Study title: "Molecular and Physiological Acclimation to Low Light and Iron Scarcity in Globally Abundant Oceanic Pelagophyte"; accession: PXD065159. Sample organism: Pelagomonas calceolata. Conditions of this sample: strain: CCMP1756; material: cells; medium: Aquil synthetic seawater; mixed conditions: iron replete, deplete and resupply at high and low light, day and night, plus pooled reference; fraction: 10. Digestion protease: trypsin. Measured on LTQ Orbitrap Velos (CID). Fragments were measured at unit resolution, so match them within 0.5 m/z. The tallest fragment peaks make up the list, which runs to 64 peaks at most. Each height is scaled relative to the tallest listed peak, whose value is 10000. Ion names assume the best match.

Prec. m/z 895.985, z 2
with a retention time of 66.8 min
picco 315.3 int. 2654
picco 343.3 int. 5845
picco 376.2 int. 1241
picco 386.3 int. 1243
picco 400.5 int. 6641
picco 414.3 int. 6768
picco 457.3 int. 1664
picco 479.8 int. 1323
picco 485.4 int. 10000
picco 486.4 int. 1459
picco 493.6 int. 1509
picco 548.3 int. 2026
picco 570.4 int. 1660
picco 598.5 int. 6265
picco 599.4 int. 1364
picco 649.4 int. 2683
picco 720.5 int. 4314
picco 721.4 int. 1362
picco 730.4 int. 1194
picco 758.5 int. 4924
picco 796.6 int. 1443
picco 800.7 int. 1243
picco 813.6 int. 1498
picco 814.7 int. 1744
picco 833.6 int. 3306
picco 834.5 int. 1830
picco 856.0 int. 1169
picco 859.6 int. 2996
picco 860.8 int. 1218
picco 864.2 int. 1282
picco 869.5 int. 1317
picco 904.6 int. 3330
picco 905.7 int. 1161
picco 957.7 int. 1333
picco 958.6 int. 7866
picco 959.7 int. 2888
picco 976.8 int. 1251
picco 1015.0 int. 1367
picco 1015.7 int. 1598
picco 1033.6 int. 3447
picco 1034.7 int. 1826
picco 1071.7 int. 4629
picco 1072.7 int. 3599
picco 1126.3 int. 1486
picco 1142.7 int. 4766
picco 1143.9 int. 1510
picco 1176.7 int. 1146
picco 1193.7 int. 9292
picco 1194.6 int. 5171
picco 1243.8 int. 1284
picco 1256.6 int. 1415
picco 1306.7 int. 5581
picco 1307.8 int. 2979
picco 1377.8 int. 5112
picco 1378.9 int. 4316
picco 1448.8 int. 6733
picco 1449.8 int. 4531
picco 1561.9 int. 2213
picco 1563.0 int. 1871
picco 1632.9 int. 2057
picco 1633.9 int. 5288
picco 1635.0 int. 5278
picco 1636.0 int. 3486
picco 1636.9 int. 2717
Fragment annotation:
mz,ion
315.3,a1 or y3-H2O
343.3,b1
386.3,a2
414.3,b2
457.3,a3
485.4,b3
486.4,b3 iso1
548.3,y5
570.4,a4
598.5,b4
599.4,b4 iso1
649.4,y6
720.5,y7
721.4,y7 iso1
730.4,a5
758.5,b5
833.6,y8
834.5,y8 iso1
859.6,a6
869.5,b6-H2O
904.6,y9
905.7,y9 iso1
958.6,b7
959.7,b7 iso1
1033.6,y10
1034.7,y10 iso1
1071.7,b8
1072.7,b8 iso1
1142.7,b9
1176.7,y11-NH3
1193.7,y11
1194.6,y11 iso1
1243.8,b10
1306.7,y12
1307.8,y12 iso1
1377.8,y13
1378.9,y13 iso1
1448.8,y14
1449.8,y14 iso1
Best match: (tmt)-LAALC(cam)EALATTNASR
Estimated probability: 99%
Modified residues: a TMT 6/10/11-plex tag on the N-terminus and carbamidomethylation on C5
Molecular formula: C72[13C]4H132N21[15N]O25S
Calculated monoisotopic mass: 1789.9559 Da
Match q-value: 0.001
Protein: SWIRM domain-containing protein (PECAL_6P06940, A0A8J2X707)
Protein positions: 36-50
Observed mass: 1789.955 Da